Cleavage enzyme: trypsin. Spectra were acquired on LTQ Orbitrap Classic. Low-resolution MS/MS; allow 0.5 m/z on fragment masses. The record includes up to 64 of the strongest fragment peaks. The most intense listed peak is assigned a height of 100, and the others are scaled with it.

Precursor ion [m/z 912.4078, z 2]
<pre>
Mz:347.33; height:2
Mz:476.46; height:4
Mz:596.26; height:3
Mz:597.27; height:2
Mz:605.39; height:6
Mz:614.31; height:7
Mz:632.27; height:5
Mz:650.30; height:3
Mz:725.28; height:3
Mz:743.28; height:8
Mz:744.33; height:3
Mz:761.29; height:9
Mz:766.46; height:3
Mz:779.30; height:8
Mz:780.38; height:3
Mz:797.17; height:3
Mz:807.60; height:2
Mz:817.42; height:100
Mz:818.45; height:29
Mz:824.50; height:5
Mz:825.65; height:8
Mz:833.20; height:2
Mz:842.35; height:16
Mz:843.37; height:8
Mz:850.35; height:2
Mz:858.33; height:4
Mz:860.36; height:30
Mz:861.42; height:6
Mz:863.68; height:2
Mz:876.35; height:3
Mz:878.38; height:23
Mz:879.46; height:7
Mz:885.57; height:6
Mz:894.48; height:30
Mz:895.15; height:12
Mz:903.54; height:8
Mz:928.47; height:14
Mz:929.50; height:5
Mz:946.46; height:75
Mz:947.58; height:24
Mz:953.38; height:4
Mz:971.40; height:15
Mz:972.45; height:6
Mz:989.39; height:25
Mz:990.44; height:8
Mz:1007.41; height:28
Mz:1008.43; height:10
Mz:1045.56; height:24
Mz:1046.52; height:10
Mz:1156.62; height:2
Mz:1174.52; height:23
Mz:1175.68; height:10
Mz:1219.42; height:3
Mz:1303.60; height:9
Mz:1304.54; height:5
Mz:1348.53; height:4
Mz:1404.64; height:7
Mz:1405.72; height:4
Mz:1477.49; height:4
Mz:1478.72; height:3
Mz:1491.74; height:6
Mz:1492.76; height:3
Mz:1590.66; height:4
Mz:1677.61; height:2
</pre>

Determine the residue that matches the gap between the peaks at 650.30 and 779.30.
Delta = 129.00; match: glutamate (E) (residue mass 129.04).

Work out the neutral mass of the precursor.
By the relation M = (m/z − 1.00728) × 2, M is 1822.801 Da.

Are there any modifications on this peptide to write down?
The answer is no.

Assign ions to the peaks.
347.33 is y3 +LSK | 476.46 is y4 +E | 605.39 is y5 +E | 817.42 is y7 +PD | 946.46 is y8 +E | 1045.56 is y9 +V | 1174.52 is y10 +E | 1303.60 is y11 +E | 1404.64 is y12 +T | 1491.74 is y13 +S | 825.65 is y15^2 +GT | 650.30 is b7 | 779.30 is b8 +E | 878.38 is b9 +V | 1007.41 is b10 +E | 1219.42 is b12 +PD | 1348.53 is b13 +E | 1477.49 is b14 +E | 1590.66 is b15 +L | 1677.61 is b16 +S | 928.47 is y8-H2O | 1156.62 is y10-H2O | 632.27 is b7-H2O | 761.29 is b8-H2O | 860.36 is b9-H2O | 989.39 is b10-H2O | 850.35 is a9 | 903.54 is precursor-H2O^2 | 780.38 is b8 iso1 | 818.45 is y7 iso1 | 861.42 is b9-H2O iso1 | 879.46 is b9 iso1 | 947.58 is y8 iso1 | 990.44 is b10-H2O iso1 | 1008.43 is b10 iso1 | 1046.52 is y9 iso1 | 1175.68 is y10 iso1 | 1304.54 is y11 iso1 | 1405.72 is y12 iso1 | 1492.76 is y13 iso1

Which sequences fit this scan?
SSGTSTEEVEPDEELSK (99%)

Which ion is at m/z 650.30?
At m/z 650.30: b7, corresponding to the first 7 residues (SSGTSTE), charge 1+.

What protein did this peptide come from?
ATPase AAA-2 domain-containing protein (clpC_2, A0A174SX74), residues 72 to 88.

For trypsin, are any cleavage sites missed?
No missed cleavages.